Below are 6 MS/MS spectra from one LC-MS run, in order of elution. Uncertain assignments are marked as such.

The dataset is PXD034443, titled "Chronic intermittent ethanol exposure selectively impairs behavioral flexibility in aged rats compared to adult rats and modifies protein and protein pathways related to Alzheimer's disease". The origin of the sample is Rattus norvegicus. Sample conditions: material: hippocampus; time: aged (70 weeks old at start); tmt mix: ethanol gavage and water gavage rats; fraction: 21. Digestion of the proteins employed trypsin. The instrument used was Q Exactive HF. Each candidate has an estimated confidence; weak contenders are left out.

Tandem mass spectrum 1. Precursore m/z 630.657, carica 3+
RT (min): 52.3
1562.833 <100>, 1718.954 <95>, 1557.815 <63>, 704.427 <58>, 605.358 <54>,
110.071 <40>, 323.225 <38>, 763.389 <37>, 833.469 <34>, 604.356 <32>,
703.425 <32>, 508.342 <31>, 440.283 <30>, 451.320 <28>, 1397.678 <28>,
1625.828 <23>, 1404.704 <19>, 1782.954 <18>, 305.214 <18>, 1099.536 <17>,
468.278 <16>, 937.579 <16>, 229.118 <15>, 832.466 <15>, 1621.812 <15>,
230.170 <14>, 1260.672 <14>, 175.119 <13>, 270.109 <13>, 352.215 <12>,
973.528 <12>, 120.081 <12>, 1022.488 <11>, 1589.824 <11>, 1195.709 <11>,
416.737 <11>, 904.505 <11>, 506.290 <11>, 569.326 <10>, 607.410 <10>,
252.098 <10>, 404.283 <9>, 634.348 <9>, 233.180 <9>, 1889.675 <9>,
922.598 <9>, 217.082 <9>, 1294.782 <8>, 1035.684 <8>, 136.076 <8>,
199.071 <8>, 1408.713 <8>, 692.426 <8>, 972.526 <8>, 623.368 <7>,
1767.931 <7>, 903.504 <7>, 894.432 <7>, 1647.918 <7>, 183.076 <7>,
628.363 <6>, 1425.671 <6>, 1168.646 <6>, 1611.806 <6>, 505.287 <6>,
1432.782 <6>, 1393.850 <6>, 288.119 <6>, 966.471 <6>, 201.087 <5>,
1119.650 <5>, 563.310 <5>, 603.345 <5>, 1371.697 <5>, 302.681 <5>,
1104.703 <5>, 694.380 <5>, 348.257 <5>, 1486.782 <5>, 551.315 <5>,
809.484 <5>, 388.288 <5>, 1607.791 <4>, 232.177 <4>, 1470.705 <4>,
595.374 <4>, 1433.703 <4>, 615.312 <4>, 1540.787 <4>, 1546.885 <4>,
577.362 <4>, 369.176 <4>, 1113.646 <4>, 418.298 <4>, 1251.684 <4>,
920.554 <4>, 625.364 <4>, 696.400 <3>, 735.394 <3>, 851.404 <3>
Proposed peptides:
1. [+304.2071]-GSNAEMAGMEVGK[+304.2071] isolated at M+1	0.80
2. other	0.20
Annotation:
- y1 +K[+304.2071], 451.32
- y2 +G, 508.34
- y3 +V, 607.41
- b3 +[+304.2071]-GSN, 563.31
- b4 +A, 634.35
- b5 +E, 763.39
- b6 +M, 894.43
- b8 +AG, 1022.49
- a5, 735.39
- cleaved tag, 305.21

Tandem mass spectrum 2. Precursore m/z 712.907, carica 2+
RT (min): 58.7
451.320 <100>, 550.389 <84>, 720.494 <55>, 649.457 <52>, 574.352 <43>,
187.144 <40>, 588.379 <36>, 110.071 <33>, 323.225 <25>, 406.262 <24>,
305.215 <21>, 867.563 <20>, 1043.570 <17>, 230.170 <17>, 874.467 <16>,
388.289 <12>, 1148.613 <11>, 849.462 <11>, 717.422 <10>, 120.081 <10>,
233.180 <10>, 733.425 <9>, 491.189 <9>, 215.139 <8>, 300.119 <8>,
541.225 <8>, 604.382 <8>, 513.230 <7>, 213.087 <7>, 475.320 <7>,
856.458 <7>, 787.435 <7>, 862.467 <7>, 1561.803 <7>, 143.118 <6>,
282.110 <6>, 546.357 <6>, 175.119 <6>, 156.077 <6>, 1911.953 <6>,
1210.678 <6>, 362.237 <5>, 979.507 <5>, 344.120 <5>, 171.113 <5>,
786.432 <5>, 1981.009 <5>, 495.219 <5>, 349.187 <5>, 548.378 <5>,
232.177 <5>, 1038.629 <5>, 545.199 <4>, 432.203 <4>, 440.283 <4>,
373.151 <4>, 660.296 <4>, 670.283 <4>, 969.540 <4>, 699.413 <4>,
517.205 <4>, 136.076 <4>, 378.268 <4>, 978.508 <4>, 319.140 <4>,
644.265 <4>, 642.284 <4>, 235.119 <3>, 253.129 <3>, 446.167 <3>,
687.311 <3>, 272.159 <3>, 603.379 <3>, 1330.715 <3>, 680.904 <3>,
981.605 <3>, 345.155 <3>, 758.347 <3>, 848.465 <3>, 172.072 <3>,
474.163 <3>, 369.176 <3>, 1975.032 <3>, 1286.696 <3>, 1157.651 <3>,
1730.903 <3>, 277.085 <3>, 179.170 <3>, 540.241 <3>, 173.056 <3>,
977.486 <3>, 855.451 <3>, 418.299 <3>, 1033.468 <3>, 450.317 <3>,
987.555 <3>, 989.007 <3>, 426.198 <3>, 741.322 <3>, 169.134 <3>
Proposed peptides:
1. TIGDGNFAVVK[+304.2071]	0.99
Annotation:
- y1 +K[+304.2071], 451.32
- y2 +V, 550.39
- y3 +V, 649.46
- y4 +A, 720.49
- y5 +F, 867.56
- y6 +N, 981.61
- y7 +G, 1038.63
- y9 +GD, 1210.68
- b2 +TI, 215.14
- b3 +G, 272.16
- b4-H2O, 369.18
- b5-H2O, 426.20
- b6-H2O, 540.24
- b6-NH3, 541.23
- b7-H2O, 687.31
- b8-H2O, 758.35
- a2, 187.14
- int. IG-CO, 143.12
- int. IG, 171.11
- int. GN, 172.07
- int. GD, 173.06
- int. GNF, 319.14
- int. GDGN, 344.12
- F immonium, 120.08
- cleaved tag, 305.22

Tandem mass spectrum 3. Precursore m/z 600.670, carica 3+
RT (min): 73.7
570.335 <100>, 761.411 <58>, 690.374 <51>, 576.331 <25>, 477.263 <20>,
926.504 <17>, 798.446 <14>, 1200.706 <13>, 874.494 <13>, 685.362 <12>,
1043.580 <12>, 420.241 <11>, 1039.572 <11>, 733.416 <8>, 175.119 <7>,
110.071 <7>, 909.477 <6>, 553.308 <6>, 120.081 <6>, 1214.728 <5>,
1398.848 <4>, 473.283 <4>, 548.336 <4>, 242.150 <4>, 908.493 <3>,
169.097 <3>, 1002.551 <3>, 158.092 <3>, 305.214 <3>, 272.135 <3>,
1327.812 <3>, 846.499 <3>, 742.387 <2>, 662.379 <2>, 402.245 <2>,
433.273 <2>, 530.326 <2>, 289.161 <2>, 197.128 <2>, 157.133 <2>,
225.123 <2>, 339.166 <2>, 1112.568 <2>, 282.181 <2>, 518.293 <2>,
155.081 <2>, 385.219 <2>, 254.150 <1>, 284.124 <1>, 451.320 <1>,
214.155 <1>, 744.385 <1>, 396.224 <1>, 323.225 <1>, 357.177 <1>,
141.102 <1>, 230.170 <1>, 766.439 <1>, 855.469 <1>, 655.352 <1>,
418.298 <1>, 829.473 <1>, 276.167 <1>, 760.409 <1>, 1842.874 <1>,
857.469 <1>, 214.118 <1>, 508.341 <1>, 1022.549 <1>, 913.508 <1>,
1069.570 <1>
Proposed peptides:
1. [+304.2071]-N[+0.9840]GVNALQLDPALNR	0.99
Annotation:
- y1 +R, 175.12
- y2 +N, 289.16
- y3 +L, 402.25
- y4 +A, 473.28
- y5 +P, 570.34
- y6 +D, 685.36
- y7 +L, 798.45
- y8 +Q, 926.50
- b1 +[+304.2071]-N[+0.9840], 420.24
- b2 +G, 477.26
- b3 +V, 576.33
- b4 +N, 690.37
- b5 +A, 761.41
- b6 +L, 874.49
- b7 +Q, 1002.55
- y1-NH3, 158.09
- y2-NH3, 272.14
- y3-NH3, 385.22
- y5-NH3, 553.31
- y8-H2O, 908.49
- y8-NH3, 909.48
- b5-NH3, 744.39
- b6-NH3, 857.47
- a3, 548.34
- a4, 662.38
- a5, 733.42
- a6, 846.50
- int. PA-CO, 141.10
- int. PA, 169.10
- int. VN, 214.12
- int. LQ-CO, 214.16
- int. LQ, 242.15
- int. PAL, 282.18
- int. DPA, 284.12
- int. QLD, 357.18
- int. PALN, 396.22
- cleaved tag, 305.21

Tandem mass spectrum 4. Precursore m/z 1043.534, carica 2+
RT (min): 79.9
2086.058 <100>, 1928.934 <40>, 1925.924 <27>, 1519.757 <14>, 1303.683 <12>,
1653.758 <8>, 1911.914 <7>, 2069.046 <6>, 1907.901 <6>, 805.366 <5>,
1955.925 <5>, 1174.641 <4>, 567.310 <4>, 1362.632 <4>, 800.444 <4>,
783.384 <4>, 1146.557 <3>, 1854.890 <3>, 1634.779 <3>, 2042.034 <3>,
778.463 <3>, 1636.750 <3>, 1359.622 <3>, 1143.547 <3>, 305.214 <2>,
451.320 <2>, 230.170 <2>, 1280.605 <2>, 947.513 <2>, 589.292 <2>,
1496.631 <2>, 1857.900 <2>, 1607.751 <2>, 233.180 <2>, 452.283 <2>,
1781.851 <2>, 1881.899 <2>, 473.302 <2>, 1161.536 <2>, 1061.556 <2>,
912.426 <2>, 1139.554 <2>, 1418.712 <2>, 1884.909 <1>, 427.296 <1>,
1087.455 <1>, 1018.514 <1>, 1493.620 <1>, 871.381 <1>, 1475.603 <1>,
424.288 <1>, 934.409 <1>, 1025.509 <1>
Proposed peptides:
1. [+304.2071]-FDTDELNFPTEK[+304.2071] and a sodium ion in place of a proton (+21.982 Da), position not fixed by the fragments	0.90
Annotation:
- y1 +K[+304.2071], 451.32
- y4 +PTE[+21.9819], 800.44
- y5 +F, 947.51
- y6 +N, 1061.56
- y7 +L, 1174.64
- y8 +E, 1303.68
- y9 +D, 1418.71
- y10 +T, 1519.76
- y11 +D, 1634.78
- b1 +[+304.2071]-F, 452.28
- b2 +D, 567.31
- b4 +TD, 783.38
- b5 +E, 912.43
- b6 +L, 1025.51
- b7 +N, 1139.55
- a1, 424.29
- parent, 2086.06
- cleaved tag, 305.21

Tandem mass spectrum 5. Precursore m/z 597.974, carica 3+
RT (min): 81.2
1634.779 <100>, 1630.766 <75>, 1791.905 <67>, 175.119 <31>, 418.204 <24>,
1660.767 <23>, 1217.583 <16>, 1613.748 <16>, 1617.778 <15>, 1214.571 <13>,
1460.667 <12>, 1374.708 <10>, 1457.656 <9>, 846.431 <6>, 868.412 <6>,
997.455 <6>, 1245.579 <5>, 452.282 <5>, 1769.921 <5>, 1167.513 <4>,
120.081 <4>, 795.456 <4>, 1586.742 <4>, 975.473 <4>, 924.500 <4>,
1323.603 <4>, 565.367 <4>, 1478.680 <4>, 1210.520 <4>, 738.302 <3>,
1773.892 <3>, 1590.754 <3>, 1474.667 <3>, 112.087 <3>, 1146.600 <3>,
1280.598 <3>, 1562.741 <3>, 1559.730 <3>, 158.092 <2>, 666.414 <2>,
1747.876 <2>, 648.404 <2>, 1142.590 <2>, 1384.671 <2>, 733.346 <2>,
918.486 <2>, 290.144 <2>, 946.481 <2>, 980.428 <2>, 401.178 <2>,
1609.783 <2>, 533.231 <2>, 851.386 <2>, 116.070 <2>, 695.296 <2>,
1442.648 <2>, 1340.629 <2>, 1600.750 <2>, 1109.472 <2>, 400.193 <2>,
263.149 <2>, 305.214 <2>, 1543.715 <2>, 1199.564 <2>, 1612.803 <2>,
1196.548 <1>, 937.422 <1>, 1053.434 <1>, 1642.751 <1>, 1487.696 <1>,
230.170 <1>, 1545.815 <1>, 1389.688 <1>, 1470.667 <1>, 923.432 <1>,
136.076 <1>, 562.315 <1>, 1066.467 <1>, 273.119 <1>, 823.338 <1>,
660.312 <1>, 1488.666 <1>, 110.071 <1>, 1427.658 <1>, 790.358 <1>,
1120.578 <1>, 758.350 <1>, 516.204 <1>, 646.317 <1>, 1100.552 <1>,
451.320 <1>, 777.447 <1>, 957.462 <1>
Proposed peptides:
1. [+304.2071]-FLTEELSLDQDR and a sodium ion in place of a proton (+21.982 Da), position not fixed by the fragments	0.90
Annotation:
- y1 +R, 175.12
- y2 +D, 290.14
- y3 +Q, 418.20
- y4 +D, 533.23
- y5 +L, 646.32
- y6 +S, 733.35
- y7 +L, 846.43
- y8 +E[+21.9819], 997.46
- y11 +LTE, 1340.63
- b1 +[+304.2071]-F, 452.28
- b2 +L, 565.37
- b3 +T, 666.41
- b4 +E, 795.46
- b5 +E[+21.9819], 946.48
- b7 +LS, 1146.60
- b9 +LD, 1374.71
- b11 +QD, 1617.78
- y1-NH3, 158.09
- y2-NH3, 273.12
- y3-H2O, 400.19
- y3-NH3, 401.18
- y4-NH3, 516.20
- y8-NH3, 980.43
- y9-NH3, 1109.47
- y10-NH3, 1210.52
- y11-NH3, 1323.60
- b3-H2O, 648.40
- b4-H2O, 777.45
- a5, 918.49
- parent, 1791.91
- R-NH3 immonium, 112.09
- F immonium, 120.08
- cleaved tag, 305.21

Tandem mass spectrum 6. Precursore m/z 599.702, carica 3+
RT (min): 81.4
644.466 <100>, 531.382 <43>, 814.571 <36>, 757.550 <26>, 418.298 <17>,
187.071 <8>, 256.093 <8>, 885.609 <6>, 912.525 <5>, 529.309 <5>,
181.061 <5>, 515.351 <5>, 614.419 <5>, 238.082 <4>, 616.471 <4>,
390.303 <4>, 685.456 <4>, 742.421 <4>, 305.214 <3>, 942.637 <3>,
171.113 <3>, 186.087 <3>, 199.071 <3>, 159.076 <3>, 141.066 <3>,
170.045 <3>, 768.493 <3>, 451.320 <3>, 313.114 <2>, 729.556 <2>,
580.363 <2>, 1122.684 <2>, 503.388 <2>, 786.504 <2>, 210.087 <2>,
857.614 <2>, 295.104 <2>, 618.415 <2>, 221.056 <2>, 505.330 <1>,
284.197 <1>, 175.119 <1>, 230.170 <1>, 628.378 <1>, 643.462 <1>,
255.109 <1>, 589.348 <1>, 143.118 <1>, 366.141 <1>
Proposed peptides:
1. [+304.2071]-PLVATVGLNVPASVR	0.90
Annotation:
- y1 +R, 175.12
- y5, 529.31
- y6 +V, 628.38
- y7 +N, 742.42
- y9 +GL, 912.53
- b2 +[+304.2071]-PL, 515.35
- b3 +V, 614.42
- b4 +A, 685.46
- b5 +T, 786.50
- b5-H2O, 768.49
- cleaved tag, 305.21